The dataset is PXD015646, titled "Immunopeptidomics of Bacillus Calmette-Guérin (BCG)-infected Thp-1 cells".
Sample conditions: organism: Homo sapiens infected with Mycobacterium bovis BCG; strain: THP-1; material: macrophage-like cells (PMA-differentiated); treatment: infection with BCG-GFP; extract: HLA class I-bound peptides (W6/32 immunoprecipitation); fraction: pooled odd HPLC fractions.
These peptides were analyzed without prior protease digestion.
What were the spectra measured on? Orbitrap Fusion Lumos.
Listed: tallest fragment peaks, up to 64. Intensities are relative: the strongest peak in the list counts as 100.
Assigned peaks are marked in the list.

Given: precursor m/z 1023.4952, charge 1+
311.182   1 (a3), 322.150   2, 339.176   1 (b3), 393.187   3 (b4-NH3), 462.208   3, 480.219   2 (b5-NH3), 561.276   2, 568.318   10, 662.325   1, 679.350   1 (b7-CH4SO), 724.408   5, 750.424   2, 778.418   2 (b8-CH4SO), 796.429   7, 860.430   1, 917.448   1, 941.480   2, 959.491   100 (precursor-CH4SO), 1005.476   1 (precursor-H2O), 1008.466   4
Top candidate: [Gln->pyro-Glu]-QARASVM[Oxidation]VY (tentative)